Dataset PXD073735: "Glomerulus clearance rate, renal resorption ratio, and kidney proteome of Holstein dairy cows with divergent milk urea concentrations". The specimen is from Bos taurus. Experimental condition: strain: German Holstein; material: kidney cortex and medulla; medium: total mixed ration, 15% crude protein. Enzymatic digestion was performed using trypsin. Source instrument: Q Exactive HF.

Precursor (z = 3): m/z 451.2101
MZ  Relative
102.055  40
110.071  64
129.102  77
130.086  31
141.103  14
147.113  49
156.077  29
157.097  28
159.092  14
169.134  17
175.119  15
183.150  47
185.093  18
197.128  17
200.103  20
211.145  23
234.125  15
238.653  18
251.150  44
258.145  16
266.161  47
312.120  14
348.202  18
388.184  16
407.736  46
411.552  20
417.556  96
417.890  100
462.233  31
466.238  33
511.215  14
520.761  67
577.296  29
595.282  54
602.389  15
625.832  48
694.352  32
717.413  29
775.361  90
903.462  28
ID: EEAQAEVEQYR, probability 90%
PTMs: none | Chemical formula: C56H86N16O23 | Matched intensity: 14% | Backbone bonds with an ion: 4 of 10 | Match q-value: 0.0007 | Source protein: V-type proton ATPase subunit G 1 (ATP6V1G1, P79251) | Location: 38-48 | Measured neutral mass: 1350.608 Da | Order not shown by the fragments: E1-E6, Q9-Y10
Assignments:
m/z 175.119: y1
m/z 466.238: y3
m/z 595.282: y4
m/z 694.352: y5
m/z 312.120: b3-H2O
m/z 511.215: b5-H2O
m/z 102.055: a1